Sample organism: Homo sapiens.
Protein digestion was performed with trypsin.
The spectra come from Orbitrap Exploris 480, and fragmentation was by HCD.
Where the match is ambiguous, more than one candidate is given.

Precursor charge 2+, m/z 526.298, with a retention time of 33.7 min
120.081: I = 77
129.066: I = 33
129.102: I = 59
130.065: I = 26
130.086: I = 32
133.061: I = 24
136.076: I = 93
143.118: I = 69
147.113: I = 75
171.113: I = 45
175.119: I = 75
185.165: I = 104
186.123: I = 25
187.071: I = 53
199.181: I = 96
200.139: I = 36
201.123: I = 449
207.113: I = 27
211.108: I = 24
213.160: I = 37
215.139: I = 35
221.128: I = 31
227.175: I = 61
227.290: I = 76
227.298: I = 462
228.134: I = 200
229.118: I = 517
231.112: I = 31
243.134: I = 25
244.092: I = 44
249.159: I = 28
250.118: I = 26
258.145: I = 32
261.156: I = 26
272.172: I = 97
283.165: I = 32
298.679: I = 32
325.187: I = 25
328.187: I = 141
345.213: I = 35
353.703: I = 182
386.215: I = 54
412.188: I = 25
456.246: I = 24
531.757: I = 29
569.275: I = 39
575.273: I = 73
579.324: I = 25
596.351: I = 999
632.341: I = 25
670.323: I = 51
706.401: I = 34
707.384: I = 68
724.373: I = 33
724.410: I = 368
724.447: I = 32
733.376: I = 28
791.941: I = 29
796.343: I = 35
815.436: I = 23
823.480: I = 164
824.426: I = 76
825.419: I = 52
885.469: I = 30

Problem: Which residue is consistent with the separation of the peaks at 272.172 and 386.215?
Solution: Peak-to-peak difference 114.043; matches asparagine (N), residue mass 114.043.

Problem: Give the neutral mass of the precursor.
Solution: That works out to 1050.581 Da: (m/z − 1.00728) × 2.

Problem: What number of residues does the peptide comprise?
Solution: A total of 9 residues.

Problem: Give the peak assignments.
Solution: 175.119 (y1), 272.172 (y2), 386.215 (y3), 596.351 (y5), 298.679 (y5 2+), 724.410 (y6), 823.480 (y7), 229.118 (b2), 328.187 (b3), 456.246 (b4), 579.324 (y5-NH3), 707.384 (y6-NH3), 211.108 (b2-H2O), 201.123 (a2), 185.165 (internal LV-CO), 200.139 (internal VQ-CO), 213.160 (internal LV), 228.134 (internal VQ), 325.187 (internal VQP)

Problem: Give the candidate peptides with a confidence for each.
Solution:
  DLVQPINPR: 99%

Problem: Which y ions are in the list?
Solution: y1, y2, y3, y5, y6 and y7.

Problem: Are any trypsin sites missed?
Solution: Missed cleavages: none.

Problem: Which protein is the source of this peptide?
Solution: Growth arrest-specific protein 6 (GAS6, Q14393), residues 432 to 440.